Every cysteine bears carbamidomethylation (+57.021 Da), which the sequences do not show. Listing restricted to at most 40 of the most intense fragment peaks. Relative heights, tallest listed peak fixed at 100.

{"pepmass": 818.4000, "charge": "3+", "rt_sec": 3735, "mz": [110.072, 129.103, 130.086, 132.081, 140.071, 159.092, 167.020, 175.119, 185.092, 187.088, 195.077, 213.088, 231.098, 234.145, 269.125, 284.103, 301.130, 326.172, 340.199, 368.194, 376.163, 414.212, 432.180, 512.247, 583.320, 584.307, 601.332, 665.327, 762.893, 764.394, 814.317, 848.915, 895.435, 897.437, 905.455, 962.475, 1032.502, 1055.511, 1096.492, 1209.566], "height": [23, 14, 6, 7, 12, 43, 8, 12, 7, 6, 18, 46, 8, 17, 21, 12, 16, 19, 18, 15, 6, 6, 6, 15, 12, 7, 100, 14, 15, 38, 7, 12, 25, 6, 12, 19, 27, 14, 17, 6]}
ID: ETLWNLGDHELLHMYPGNVSK
Confidence in the match: near certain
Next best: none close
PTMs: none
Calculated mass: 2452.1845 Da
Error: -2.6 ppm
Backbone bonds with an ion: 11 of 20
Protein match: DNA polymerase subunit gamma-2 (POLG2, Q9UHN1)
Observed mass: 2452.178 Da
Order not shown by the fragments: E1-T2, G7-D8, H9-L12, P16-V19, S20-K21
Assigned peaks:
ion	m/z
H immonium	110.072
y1-H2O	129.103
y1-NH3	130.086
W immonium	159.092
b2-H2O	213.088
b2	231.098
y2	234.145
internal PGN	269.125
internal WN	301.130
b3-H2O	326.172
internal PGNV	368.194
internal LWN	414.212
b4-H2O	512.247
y6-H2O	583.320
y6-NH3	584.307
y6	601.332
y13++	762.893
y7	764.394
y15++	848.915
y8	895.435
y16++	905.455
y17++	962.475
y9	1032.502
y18++	1055.511

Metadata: The biological material was derived from Homo sapiens. Fragmentation method: HCD.